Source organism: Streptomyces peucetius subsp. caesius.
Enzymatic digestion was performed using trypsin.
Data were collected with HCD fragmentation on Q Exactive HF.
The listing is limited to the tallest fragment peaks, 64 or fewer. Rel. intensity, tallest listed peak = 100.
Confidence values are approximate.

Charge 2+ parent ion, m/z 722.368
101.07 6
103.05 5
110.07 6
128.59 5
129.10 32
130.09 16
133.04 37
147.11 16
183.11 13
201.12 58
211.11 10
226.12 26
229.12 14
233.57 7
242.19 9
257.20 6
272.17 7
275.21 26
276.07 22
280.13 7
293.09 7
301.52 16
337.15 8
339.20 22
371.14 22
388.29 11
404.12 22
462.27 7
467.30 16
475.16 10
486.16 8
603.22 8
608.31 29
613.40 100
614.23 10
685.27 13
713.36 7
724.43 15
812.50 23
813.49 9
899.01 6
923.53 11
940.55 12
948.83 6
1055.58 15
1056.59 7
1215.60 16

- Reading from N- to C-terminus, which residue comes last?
  Lysine (K)

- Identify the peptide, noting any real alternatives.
  EVC(cam)DQAQPQIKK
Posterior probability: 99%

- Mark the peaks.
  {"y1+": 147.11, "y2+": 275.21, "y3+": 388.29, "y5+": 613.40, "y7+": 812.50, "y8+": 940.55, "y9+": 1055.58, "y10+": 1215.60, "y10++": 608.31, "b2+": 229.12, "y1-H2O+": 129.10, "y1-NH3+": 130.09, "y2-H2O+": 257.20, "y6-NH3+": 724.43, "y8-NH3+": 923.53, "y8-NH3++": 462.27, "b2-H2O+": 211.11, "b3-H2O+": 371.14, "b4-H2O+": 486.16, "b5-H2O+": 614.23, "b6-H2O+": 685.27, "a2+": 201.12, "parent-H2O++": 713.36, "QP internal": 226.12, "IK internal": 242.19, "C(cam)D internal": 276.07, "PQI internal": 339.20, "C(cam)DQ internal": 404.12, "PQIK internal": 467.30, "C(cam)DQA internal": 475.16, "Q immonium": 101.07, "C(cam) immonium": 133.04}